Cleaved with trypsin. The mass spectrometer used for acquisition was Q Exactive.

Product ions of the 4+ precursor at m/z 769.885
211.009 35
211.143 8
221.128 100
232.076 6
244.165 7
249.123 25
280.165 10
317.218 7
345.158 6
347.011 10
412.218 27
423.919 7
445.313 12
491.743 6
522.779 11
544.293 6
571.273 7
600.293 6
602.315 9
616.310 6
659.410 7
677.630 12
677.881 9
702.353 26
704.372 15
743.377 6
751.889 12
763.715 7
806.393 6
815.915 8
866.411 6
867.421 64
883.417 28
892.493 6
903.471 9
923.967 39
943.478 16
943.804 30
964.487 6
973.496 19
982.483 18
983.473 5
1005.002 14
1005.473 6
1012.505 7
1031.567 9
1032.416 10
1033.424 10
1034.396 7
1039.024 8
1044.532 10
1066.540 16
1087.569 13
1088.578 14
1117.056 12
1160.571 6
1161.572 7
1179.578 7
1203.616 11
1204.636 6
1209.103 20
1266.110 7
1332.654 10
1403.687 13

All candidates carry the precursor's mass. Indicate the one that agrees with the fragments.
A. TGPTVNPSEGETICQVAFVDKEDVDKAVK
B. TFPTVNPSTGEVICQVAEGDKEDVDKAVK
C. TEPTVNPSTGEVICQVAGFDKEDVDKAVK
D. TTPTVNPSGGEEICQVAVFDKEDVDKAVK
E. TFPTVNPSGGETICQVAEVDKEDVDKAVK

B - TFPTVNPSTGEVICQVAEGDKEDVDKAVK.

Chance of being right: 99%
Ion assignments: 221.128 -> a2, 232.076 -> internal CQ, 249.123 -> b2, 317.218 -> y3, 345.158 -> internal ICQ, 412.218 -> internal PTVN, 445.313 -> y4, 571.273 -> internal PSTGEV, 602.315 -> y11++, 616.310 -> y17+++, 659.410 -> y6, 702.353 -> y13++, 743.377 -> y14-NH3++, 751.889 -> y14++, 806.393 -> y23+++, 815.915 -> y15++, 867.421 -> y16++, 903.471 -> y8, 923.967 -> y17++, 943.478 -> y27+++, 943.804 -> y27+++ isotope, 964.487 -> y18-H2O++, 973.496 -> y18++, 1031.567 -> y9, 1066.540 -> y20++, 1117.056 -> y21++, 1160.571 -> y22++, 1203.616 -> y11, 1209.103 -> y23++, 1266.110 -> y24++, 1332.654 -> y12, 1403.687 -> y13